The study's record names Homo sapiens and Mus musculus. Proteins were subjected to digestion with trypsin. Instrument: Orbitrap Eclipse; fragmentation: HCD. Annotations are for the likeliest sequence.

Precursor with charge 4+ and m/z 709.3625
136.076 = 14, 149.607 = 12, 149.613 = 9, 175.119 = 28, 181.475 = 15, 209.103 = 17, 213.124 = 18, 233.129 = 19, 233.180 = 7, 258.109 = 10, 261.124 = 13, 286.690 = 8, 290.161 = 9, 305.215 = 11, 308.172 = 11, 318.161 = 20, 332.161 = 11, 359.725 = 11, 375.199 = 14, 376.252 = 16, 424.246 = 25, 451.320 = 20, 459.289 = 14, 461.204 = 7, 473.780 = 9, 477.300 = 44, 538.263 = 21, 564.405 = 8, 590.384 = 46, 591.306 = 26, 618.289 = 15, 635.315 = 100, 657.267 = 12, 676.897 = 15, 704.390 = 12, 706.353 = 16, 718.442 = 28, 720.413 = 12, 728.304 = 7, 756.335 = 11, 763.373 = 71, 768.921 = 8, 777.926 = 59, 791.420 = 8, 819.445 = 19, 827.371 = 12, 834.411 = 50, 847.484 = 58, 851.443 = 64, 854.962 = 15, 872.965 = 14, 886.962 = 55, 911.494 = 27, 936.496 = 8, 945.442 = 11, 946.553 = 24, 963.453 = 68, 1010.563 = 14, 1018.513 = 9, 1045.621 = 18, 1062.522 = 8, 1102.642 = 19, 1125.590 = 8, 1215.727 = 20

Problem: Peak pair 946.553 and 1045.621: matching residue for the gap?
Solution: The spacing comes out at 99.068. That corresponds to valine (V), residue mass 99.068.

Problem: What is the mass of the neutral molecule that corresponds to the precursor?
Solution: Neutral mass = 4 × (m/z − 1.00728) = 2833.421 Da.

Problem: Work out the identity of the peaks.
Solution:
| m/z | ion |
|---|---|
| 175.119 | y1 |
| 375.199 | y3 |
| 538.263 | y4 |
| 635.315 | y5 |
| 318.161 | y5^2+ |
| 706.353 | y6 |
| 763.373 | y7 |
| 834.411 | y8 |
| 963.453 | y9 |
| 1062.522 | y10 |
| 376.252 | b1 |
| 477.300 | b2 |
| 590.384 | b3 |
| 718.442 | b4 |
| 847.484 | b5 |
| 946.553 | b6 |
| 1045.621 | b7 |
| 1102.642 | b8 |
| 1215.727 | b9 |
| 676.897 | b10^2+ |
| 720.413 | b11^2+ |
| 777.926 | b12^2+ |
| 851.443 | b13^2+ |
| 886.962 | b14^2+ |
| 936.496 | b15^2+ |
| 261.124 | y4-17^2+ |
| 618.289 | y5-17 |
| 945.442 | y9-18 |
| 459.289 | b2-18 |
| 768.921 | b12-18^2+ |
| 258.109 | internal QE |
| 308.172 | internal GLH |
| 332.161 | internal APY |
| 461.204 | internal PYAE |
| 136.076 | immonium Y |
| 305.215 | whole tag |

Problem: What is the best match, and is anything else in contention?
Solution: [TMTpro]-ATLQEVVGLHSDM[Oxidation]AVEAGAPYAER (near certain)

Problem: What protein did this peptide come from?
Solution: Immunoglobulin superfamily member 8 (Igsf8, A0A0R4J117, Mus musculus), residues 212 to 235.